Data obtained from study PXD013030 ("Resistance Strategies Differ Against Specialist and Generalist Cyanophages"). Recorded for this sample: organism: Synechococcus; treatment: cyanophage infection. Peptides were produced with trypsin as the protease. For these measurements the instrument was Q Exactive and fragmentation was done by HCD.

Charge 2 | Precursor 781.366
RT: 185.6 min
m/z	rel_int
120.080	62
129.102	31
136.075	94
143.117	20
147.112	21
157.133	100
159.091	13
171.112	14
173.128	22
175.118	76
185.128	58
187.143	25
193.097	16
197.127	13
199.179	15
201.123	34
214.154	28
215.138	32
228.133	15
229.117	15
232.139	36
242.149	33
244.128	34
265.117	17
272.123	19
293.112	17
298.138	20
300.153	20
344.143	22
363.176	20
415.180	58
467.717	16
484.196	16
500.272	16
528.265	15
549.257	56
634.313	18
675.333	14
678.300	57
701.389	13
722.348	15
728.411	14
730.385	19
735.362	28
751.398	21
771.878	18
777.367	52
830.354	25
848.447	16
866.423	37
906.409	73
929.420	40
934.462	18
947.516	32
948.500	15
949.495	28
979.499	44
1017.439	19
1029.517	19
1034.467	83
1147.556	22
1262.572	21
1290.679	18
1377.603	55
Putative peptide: AIDDLQEVEWMGR
Certainty: firm, 99%
Mods: none
Residues the ladder does not order: A1-I2
What each peak is: 157.133 [a2] | 159.091 [Imm-W] | 175.118 [y1] | 185.128 [b2] | 201.123 [internal ID-CO] | 214.154 [internal LQ-CO] | 229.117 [internal ID] | 232.139 [y2] | 242.149 [internal LQ] | 300.153 [b3] | 344.143 [internal IDD] | 363.176 [y3] | 415.180 [b4] | 500.272 [a5] | 528.265 [b5] | 549.257 [y4] | 678.300 [y5] | 777.367 [y6] | 866.423 [b8-H2O] | 906.409 [y7] | 1017.439 [y8-NH3] | 1034.467 [y8] | 1147.556 [y9] | 1262.572 [y10] | 1377.603 [y11]